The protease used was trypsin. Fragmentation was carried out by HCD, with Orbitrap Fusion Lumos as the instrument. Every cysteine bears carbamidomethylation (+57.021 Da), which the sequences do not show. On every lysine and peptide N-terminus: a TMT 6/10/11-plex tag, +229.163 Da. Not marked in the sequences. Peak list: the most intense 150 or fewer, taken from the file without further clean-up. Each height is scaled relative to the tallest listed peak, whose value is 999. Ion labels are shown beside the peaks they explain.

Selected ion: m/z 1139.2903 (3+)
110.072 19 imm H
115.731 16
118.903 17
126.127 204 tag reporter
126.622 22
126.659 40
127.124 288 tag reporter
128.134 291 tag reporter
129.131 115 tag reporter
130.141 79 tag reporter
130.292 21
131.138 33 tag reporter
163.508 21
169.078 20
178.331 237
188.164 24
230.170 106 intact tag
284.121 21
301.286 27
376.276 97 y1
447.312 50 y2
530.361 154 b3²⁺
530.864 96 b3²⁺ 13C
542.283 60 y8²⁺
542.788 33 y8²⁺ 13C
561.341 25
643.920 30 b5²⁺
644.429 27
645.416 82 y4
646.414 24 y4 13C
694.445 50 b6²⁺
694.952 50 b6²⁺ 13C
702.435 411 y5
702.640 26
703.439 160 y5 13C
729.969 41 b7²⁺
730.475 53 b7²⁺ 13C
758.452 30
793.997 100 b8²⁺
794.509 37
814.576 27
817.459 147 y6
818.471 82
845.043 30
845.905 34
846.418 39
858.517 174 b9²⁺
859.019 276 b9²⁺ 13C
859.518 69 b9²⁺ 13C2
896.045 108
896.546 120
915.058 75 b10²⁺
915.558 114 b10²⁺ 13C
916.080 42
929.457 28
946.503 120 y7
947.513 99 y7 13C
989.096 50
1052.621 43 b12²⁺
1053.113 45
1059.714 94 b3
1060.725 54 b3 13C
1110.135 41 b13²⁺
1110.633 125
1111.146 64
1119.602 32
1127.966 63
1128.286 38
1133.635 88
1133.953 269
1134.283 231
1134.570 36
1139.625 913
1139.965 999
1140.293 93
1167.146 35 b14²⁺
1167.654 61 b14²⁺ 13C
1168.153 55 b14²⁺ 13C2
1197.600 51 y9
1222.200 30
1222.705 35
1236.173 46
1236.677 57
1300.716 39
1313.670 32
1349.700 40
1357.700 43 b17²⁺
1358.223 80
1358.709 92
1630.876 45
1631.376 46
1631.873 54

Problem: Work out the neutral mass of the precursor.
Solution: 3414.849 Da, i.e. (m/z − 1.00728) × 3.

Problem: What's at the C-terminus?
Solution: K (lysine).

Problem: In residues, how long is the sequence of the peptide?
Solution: 22 residues in total.

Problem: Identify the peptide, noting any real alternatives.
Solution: {"KKDQVTAQEIFQDNHEDGPTAK": 0.99}

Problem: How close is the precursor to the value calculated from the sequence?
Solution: m/z calculated: 1139.2924. Resulting error: -1.9 ppm.

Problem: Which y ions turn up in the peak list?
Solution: y1, y2, y4, y5, y6, y7, y8 and y9.

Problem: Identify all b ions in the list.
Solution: b3, b5, b6, b7, b8, b9, b10, b12, b13, b14 and b17.